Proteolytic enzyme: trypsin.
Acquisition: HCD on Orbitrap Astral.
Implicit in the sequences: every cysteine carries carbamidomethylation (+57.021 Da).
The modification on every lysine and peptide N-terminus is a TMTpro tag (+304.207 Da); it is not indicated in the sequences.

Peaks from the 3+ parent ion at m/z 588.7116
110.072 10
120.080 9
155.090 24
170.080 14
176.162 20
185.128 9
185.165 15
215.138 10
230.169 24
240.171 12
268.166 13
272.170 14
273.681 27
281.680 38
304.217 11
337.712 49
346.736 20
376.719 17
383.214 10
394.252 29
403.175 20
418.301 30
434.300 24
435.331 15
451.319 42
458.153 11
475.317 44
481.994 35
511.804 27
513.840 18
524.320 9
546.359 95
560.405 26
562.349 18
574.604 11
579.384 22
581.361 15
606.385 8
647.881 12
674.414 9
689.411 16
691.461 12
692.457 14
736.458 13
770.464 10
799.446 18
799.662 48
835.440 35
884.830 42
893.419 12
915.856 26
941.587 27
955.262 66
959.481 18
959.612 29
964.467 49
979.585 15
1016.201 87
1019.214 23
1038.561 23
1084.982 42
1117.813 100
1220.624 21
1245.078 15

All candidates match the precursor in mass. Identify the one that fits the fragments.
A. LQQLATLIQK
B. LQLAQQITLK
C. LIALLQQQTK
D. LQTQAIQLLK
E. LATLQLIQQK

It is A, LQQLATLIQK.

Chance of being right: 99%
Assignments:
281.680  y2-NH3++
346.736  y3++
418.301  b1
434.300  y1-NH3
451.319  y1
546.359  b2
562.349  y2-NH3
579.384  y2
674.414  b3
692.457  y3
770.464  b4-NH3
941.587  b6-H2O
959.612  y6-H2O